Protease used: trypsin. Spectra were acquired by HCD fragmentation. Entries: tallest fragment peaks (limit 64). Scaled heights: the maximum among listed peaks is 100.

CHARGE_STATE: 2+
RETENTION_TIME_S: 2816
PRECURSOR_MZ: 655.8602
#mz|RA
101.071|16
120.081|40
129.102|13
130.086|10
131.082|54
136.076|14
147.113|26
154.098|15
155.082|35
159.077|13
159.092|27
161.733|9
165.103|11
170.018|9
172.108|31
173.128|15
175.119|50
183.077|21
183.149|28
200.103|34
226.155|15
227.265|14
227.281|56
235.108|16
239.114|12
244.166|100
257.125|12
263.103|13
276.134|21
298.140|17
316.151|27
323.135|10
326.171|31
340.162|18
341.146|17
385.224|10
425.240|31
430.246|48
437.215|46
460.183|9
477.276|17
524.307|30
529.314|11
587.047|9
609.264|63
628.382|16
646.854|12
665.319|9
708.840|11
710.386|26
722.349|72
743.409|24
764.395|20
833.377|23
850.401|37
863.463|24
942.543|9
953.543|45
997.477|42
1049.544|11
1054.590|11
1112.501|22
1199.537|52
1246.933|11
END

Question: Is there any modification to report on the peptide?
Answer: No, none to report.

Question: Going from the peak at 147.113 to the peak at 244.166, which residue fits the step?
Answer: Spacing 97.053 -> proline (P), residue mass 97.053.

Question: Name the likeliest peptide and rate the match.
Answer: QAGTPIDVVWPK [99%]

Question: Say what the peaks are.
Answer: 147.11: y1 +K, 244.17: y2 +P, 430.25: y3 +W, 529.31: y4 +V, 628.38: y5 +V, 743.41: y6 +D, 953.54: y8 +PI, 477.28: y8++, 1054.59: y9 +T, 200.10: b2 +QA, 257.13: b3 +G, 129.10: y1-H2O, 130.09: y1-NH3, 226.16: y2-H2O, 183.08: b2-NH3, 239.11: b3-H2O, 340.16: b4-H2O, 341.15: b4-NH3, 437.22: b5-H2O, 665.32: b7-H2O, 764.40: b8-H2O, 863.46: b9-H2O, 1049.54: b10-H2O, 101.07: a1, 172.11: a2, 646.85: precursor-H2O++, 326.17: internal PID, 385.22: internal VVW, 425.24: internal PIDV, 524.31: internal PIDVV, 710.39: internal PIDVVW, 159.09: immonium W